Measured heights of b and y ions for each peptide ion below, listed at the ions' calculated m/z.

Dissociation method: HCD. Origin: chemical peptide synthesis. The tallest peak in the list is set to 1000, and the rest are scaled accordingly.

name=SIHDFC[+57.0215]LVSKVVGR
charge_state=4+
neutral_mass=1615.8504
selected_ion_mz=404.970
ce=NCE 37
mass/charge | Int. | ion
--- | --- | ---
175.119 | 200 | y1
201.123 | 20 | b2
227.108 | 30 | b4(2+)
232.140 | 210 | y2
279.690 | 100 | y5(2+)
300.642 | 20 | b5(2+)
323.206 | 210 | y6(2+)
331.209 | 630 | y3
338.182 | 210 | b3
372.740 | 120 | y7(2+)
429.282 | 30 | y8(2+)
430.277 | 1000 | y4
453.209 | 530 | b4
558.372 | 280 | y5
600.278 | 170 | b5
645.404 | 780 | y6
744.473 | 140 | y7
760.308 | 90 | b6
857.557 | 20 | y8

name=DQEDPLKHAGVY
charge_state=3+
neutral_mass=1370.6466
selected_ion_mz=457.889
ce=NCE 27
mass/charge | Int. | ion
--- | --- | ---
182.081 | 1000 | y1
244.093 | 351 | b2
281.150 | 81 | y2
373.135 | 54 | b3
394.227 | 27 | y7(2+)
442.753 | 784 | y8(2+)
482.230 | 27 | b8(2+)
488.162 | 81 | b4
500.267 | 135 | y9(2+)
517.749 | 54 | b9(2+)
546.267 | 270 | y5
564.788 | 297 | y10(2+)
595.794 | 54 | b11(2+)
674.362 | 108 | y6
787.446 | 54 | y7
884.499 | 54 | y8

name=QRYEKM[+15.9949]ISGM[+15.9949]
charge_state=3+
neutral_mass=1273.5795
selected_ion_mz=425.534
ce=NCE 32
mass/charge | Int. | ion
--- | --- | ---
166.053 | 1000 | y1
223.075 | 387 | y2
285.167 | 175 | b2
310.107 | 125 | y3
426.705 | 150 | b6(2+)
448.230 | 75 | b3
555.274 | 112 | b9(2+)
577.273 | 587 | b4
705.368 | 600 | b5

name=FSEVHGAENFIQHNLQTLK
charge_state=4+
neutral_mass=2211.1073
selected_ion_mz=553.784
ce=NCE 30
mass/charge | Int. | ion
--- | --- | ---
147.113 | 110 | y1
235.108 | 70 | b2
260.197 | 50 | y2
300.642 | 20 | b5(2+)
361.245 | 50 | y3
427.248 | 80 | y7(2+)
486.215 | 30 | b9(2+)
489.303 | 30 | y4
491.277 | 20 | y8(2+)
547.819 | 40 | y9(2+)
583.973 | 280 | y15(3+)
602.387 | 50 | y5
616.995 | 110 | y16(3+)
621.354 | 20 | y10(2+)
660.010 | 90 | y17(3+)
678.375 | 80 | y11(2+)
689.020 | 760 | y18(3+)
689.341 | 1000 | b18(3+)
716.430 | 120 | y6
742.896 | 30 | y12(2+)
778.415 | 30 | y13(2+)
806.926 | 280 | y14(2+)
853.489 | 180 | y7
857.379 | 10 | b8
862.413 | 20 | b15(2+)
875.455 | 120 | y15(2+)
924.989 | 20 | y16(2+)
971.422 | 150 | b9
981.548 | 120 | y8
1094.632 | 20 | y9
1118.490 | 20 | b10

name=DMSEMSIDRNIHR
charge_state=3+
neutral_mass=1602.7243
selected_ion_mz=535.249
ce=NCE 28
mass/charge | Int. | ion
--- | --- | ---
175.119 | 30 | y1
247.075 | 70 | b2
334.107 | 20 | b3
348.207 | 30 | y5(2+)
462.262 | 10 | y7(2+)
505.778 | 80 | y8(2+)
571.298 | 160 | y9(2+)
635.820 | 150 | y10(2+)
679.336 | 1000 | y11(2+)
744.856 | 10 | y12(2+)

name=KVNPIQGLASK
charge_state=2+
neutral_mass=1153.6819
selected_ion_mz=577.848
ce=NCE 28
mass/charge | Int. | ion
--- | --- | ---
147.113 | 186 | y1
228.171 | 229 | b2
234.145 | 371 | y2
305.182 | 214 | y3
342.214 | 328 | b3
369.219 | 43 | b7(2+)
407.245 | 143 | y8(2+)
418.266 | 43 | y4
425.761 | 29 | b8(2+)
461.279 | 29 | b9(2+)
464.267 | 200 | y9(2+)
475.287 | 271 | y5
504.795 | 29 | b10(2+)
552.350 | 71 | b5
603.346 | 214 | y6
680.409 | 57 | b6
716.430 | 71 | y7
737.430 | 86 | b7
813.483 | 1000 | y8
850.515 | 129 | b8
921.552 | 186 | b9
927.526 | 971 | y9
1008.584 | 100 | b10
1026.594 | 443 | y10